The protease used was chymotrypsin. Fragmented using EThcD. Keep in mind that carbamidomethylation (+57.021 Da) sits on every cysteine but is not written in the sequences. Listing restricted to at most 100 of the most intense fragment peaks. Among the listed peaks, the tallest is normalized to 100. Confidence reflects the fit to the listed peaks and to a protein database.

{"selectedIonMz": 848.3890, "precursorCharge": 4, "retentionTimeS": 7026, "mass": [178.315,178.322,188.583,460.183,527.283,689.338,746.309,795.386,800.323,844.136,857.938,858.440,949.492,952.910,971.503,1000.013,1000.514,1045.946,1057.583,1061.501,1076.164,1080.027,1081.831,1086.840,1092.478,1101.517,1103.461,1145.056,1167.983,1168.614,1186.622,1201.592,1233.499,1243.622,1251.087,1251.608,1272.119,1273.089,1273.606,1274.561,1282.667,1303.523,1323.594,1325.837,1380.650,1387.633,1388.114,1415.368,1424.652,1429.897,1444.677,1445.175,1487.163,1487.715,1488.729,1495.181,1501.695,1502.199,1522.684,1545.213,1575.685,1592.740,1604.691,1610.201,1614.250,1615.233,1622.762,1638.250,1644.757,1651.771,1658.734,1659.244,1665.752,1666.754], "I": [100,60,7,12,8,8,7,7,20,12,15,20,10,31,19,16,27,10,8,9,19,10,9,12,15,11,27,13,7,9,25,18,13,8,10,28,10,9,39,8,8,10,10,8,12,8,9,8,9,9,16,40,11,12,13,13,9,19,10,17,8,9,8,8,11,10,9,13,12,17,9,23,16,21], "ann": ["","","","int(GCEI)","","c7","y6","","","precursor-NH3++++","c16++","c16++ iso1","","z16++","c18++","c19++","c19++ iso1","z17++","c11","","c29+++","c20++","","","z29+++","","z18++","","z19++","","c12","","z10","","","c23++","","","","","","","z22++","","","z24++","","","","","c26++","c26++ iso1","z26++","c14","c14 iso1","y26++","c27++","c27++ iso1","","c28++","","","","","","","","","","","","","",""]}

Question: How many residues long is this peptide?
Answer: 30 residues.

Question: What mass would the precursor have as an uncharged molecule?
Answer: Mass (neutral) 3389.527 Da, computed as (m/z − 1.00728) × 4.

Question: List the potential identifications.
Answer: VAACQAAGVVIEDWRAQVGCEITCPENSHY (confident, 99%)